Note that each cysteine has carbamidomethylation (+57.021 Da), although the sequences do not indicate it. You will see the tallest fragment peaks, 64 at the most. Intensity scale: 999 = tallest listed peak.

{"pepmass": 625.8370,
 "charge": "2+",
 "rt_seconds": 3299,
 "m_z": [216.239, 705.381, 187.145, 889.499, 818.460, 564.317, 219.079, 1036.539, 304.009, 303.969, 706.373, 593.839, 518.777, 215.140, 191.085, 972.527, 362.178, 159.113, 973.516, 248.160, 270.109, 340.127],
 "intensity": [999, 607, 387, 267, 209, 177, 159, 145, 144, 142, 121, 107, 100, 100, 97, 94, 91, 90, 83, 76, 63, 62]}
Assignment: TLM[Oxidation]ALGSEALTK
Est. probability: 90%
Other possibilities: none
Theoretical neutral mass: 1249.6588 Da
Precursor error: +0.5 ppm
From protein: Transgelin-3 (tagln3a, A2BEV4)
Position in protein: 128-139
Taxon: Danio rerio
Peak labels: 248.160 [y2] | 705.381 [y7] | 818.460 [y8] | 889.499 [y9] | 1036.539 [y10] | 518.777 [y10^2] | 215.140 [b2] | 362.178 [b3] | 187.145 [a2] | 593.839 [prec-CH4SO^2] | 191.085 [M[Oxidation]A-CO internal] | 219.079 [M[Oxidation]A internal]

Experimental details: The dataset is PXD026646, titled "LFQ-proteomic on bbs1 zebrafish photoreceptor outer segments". The biological material was derived from Danio rerio. The sample: material: photoreceptor outer segments (retina); genotype: wild type sibling; time: adult, 5 months; extract: sucrose gradient enriched outer segments. Cleavage enzyme: trypsin. Recorded with HCD fragmentation (instrument: Q Exactive HF).